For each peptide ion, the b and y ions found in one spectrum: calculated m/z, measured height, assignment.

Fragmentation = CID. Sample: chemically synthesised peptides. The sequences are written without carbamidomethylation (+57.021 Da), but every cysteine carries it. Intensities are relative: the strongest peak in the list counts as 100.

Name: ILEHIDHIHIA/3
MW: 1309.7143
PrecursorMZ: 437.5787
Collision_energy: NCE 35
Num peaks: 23
203.139 7 y2
227.175 14 b2
295.674 6 y5^2
340.198 4 y3
353.188 3 y6^2
356.218 3 b3
361.198 4 b6^2
409.730 45 y7^2
429.727 2 b7^2
453.282 3 y4
478.259 15 y8^2
493.277 3 b4
542.780 100 y9^2
554.799 52 b9^2
590.341 16 y5
599.322 76 y10^2
606.361 7 b5
611.341 7 b10^2
705.368 4 y6
721.388 3 b6
818.452 4 y7
858.447 1 b7
971.531 2 b8

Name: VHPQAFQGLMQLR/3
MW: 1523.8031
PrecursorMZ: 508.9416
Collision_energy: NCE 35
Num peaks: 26
175.119 1 y1
267.145 2 b5^2
274.155 2 y4^2
288.203 3 y2
330.697 3 y5^2
340.679 4 b6^2
359.207 3 y6^2
404.709 18 b7^2
416.262 9 y3
423.237 5 y7^2
433.219 7 b8^2
489.761 100 b9^2
496.771 3 y8^2
533.283 4 b5
547.302 23 y4
555.282 7 b10^2
619.311 6 b11^2
644.845 3 y11^2
660.386 3 y5
675.853 3 b12^2
680.352 4 b6
717.408 15 y6
808.410 2 b7
845.466 2 y7
865.432 4 b8
978.516 1 b9

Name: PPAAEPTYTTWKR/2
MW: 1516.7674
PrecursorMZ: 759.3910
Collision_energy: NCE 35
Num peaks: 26
266.150 6 b3
303.214 2 y2
337.187 11 b4
427.730 1 y6^2
466.230 34 b5
489.293 3 y3
526.780 7 y8^2
590.341 3 y4
591.301 2 y9^2
626.820 6 y10^2
662.338 4 y11^2
664.330 1 b7
672.335 1 b12^2
691.389 5 y5
710.865 80 y12^2
827.393 2 b8
854.452 6 y6
928.441 2 b9
955.500 4 y7
1052.552 100 y8
1181.595 12 y9
1215.568 2 b11
1252.632 8 y10
1323.669 9 y11
1343.663 14 b12
1420.722 4 y12

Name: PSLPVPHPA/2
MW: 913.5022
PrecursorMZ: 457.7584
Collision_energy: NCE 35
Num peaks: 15
185.092 9 b2
187.108 9 y2
298.176 20 b3
309.174 5 y6^2
365.716 8 y7^2
395.229 3 b4
409.232 4 y8^2
413.235 38 b8^2
421.219 13 y4
494.297 4 b5
591.350 1 b6
617.341 100 y6
728.409 16 b7
730.425 15 y7
817.457 5 y8

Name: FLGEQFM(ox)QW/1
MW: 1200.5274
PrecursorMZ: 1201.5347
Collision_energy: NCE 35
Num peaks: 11
447.224 2 b4
480.191 6 y3
575.282 6 b5
627.260 13 y4
722.351 19 b6
755.318 12 y5
869.386 35 b7
884.361 5 y6
941.382 35 y7
997.445 100 b8
1054.466 3 y8

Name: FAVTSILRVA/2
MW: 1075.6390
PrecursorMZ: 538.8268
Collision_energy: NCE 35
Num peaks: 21
189.123 11 y2
219.113 16 b2
318.181 13 b3
345.224 26 y3
380.240 2 y7^2
419.229 12 b4
429.774 12 y8^2
444.769 69 b8^2
458.309 53 y4
465.293 2 y9^2
494.303 100 b9^2
506.261 13 b5
571.393 24 y5
619.345 18 b6
658.425 32 y6
732.429 12 b7
759.472 57 y7
858.541 28 y8
888.530 54 b8
929.578 1 y9
987.599 2 b9

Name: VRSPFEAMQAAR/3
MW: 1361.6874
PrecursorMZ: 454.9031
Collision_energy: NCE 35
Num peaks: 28
175.119 10 y1
223.130 4 y4^2
246.156 17 y2
256.177 2 b2
288.650 16 y5^2
294.169 3 b5^2
317.193 35 y3
324.168 18 y6^2
343.209 1 b3
358.690 21 b6^2
388.690 3 y7^2
394.208 50 b7^2
440.262 7 b4
445.252 100 y4
459.729 7 b8^2
510.750 2 y9^2
523.758 24 b9^2
554.266 7 y10^2
559.277 33 b10^2
576.292 29 y5
587.330 9 b5
594.795 9 b11^2
632.317 3 y11^2
647.329 16 y6
716.373 15 b6
776.372 2 y7
787.410 23 b7
918.450 3 b8

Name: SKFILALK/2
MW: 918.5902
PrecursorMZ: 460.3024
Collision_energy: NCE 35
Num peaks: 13
147.113 3 y1
216.134 22 b2
260.197 3 y2
331.234 5 y3
363.203 8 b3
416.786 11 y7^2
444.318 10 y4
476.287 3 b4
557.402 22 y5
589.371 3 b5
660.408 3 b6
704.471 100 y6
773.492 7 b7

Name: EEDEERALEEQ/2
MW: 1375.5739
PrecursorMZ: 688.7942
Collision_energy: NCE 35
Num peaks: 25
259.092 11 b2
276.119 18 y2
373.196 5 y6^2
374.119 8 b3
405.162 22 y3
430.175 17 b7^2
437.717 6 y7^2
486.717 12 b8^2
502.238 14 y8^2
503.162 15 b4
518.246 17 y4
551.238 3 b9^2
589.283 20 y5
615.760 22 b10^2
624.273 100 y10^2
632.205 28 b5
745.384 15 y6
788.306 14 b6
859.343 12 b7
874.427 18 y7
972.427 95 b8
1003.469 6 y8
1101.469 72 b9
1118.496 12 y9
1230.512 43 b10

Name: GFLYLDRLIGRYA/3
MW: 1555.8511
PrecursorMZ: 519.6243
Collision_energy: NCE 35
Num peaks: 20
205.097 8 b2
290.166 6 y5^2
318.181 10 b3
346.708 2 y6^2
424.759 3 y7^2
433.232 9 b7^2
466.241 36 y4
481.245 8 b4
482.272 12 y8^2
489.774 17 b8^2
538.814 33 y9^2
546.316 27 b9^2
579.325 16 y5
594.329 4 b5
620.346 58 y10^2
676.888 100 y11^2
692.409 4 y6
734.409 1 b12^2
865.457 4 b7
978.541 10 b8

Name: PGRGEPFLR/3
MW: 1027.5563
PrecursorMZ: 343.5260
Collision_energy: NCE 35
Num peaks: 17
156.095 2 b3^2
175.119 8 y1
184.606 6 b4^2
249.127 96 b5^2
266.666 83 y4^2
288.203 39 y2
297.653 23 b6^2
311.183 2 b3
368.204 2 b4
371.188 9 b7^2
427.730 4 b8^2
435.271 33 y3
437.748 6 y7^2
466.259 100 y8^2
497.247 41 b5
532.324 55 y4
594.299 1 b6

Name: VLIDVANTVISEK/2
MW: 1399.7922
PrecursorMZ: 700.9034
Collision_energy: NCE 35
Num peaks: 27
213.160 10 b2
276.155 2 y2
326.244 7 b3
363.187 61 y3
395.719 2 y7^2
441.271 15 b4
476.271 31 y4
480.772 2 y9^2
538.285 2 y10^2
540.339 31 b5
575.340 12 y5
594.827 50 y11^2
611.376 23 b6
651.369 6 y12^2
676.388 16 y6
725.419 4 b7
790.430 47 y7
826.467 8 b8
861.468 100 y8
925.535 20 b9
960.536 24 y9
1038.619 56 b10
1075.563 65 y10
1125.651 5 b11
1188.647 49 y11
1254.694 4 b12
1301.731 1 y12

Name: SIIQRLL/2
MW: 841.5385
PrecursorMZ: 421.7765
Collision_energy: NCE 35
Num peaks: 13
132.102 3 y1
201.123 37 b2
245.186 3 y2
314.207 12 b3
321.719 71 y5^2
356.229 10 b6^2
378.261 1 y6^2
401.287 12 y3
442.266 4 b4
529.346 34 y4
598.367 6 b5
642.430 100 y5
711.451 13 b6

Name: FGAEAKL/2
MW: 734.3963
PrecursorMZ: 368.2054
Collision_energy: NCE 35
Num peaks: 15
132.102 18 y1
205.097 68 b2
230.642 6 y4^2
260.197 7 y2
266.160 4 y5^2
276.134 23 b3
294.671 1 y6^2
302.658 7 b6^2
331.234 40 y3
405.177 19 b4
460.277 37 y4
476.214 16 b5
531.314 100 y5
588.335 81 y6
604.309 25 b6